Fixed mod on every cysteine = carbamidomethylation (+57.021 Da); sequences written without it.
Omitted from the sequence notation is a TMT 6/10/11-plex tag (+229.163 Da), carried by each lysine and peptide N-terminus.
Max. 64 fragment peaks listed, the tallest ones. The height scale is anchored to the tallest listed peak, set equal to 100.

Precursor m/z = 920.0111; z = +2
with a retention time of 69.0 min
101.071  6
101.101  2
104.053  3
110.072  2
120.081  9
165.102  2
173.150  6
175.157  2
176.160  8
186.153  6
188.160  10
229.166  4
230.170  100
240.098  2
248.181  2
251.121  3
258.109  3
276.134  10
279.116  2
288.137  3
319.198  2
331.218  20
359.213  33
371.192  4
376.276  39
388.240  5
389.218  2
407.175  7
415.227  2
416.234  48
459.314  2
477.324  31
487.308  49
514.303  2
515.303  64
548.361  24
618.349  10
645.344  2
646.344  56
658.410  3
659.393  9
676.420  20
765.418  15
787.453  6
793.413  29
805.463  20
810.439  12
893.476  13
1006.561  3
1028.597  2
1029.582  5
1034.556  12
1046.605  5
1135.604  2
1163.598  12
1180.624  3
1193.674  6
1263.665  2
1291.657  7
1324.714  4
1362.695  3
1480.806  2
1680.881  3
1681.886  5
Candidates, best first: {"EGVMFQIEQATK": "99%"}
PTMs: only the fixed ones
Monoisotopic mass: 1838.0014 Da
Error: +3.4 ppm
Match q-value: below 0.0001
Species: Mus musculus
Stretches of unproven order: Q6-I7
Peak labels: 376.28: y(1), 477.32: y(2), 548.36: y(3), 676.42: y(4), 805.46: y(5), 1046.61: y(7), 1193.67: y(8), 1324.71: y(9), 1480.81: y(11), 359.21: b(1), 416.23: b(2), 515.30: b(3), 646.34: b(4), 793.41: b(5), 1034.56: b(7), 1163.60: b(8), 1291.66: b(9), 1362.70: b(10), 459.31: y(2)-18, 658.41: y(4)-18, 659.39: y(4)-17, 787.45: y(5)-18, 1028.60: y(7)-18, 1029.58: y(7)-17, 331.22: a(1), 388.24: a(2), 487.31: a(3), 618.35: a(4), 765.42: a(5), 1006.56: a(7), 1135.60: a(8), 1263.67: a(9), 240.10: internal-EQ-18, 251.12: internal-MF-28, 258.11: internal-EQ, 276.13: internal-FQ, 279.12: internal-MF, 288.14: internal-GVM, 371.19: internal-QIE, 389.22: internal-FQI, 407.18: internal-MFQ, 101.07: imm(Q), 104.05: imm(M), 120.08: imm(F), 230.17: cleaved tag

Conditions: The sample under study is from Mus musculus. Recorded for this sample: material: skeletal muscle. The peptides come from proteins digested with trypsin. The instrument in this experiment was Q Exactive HF.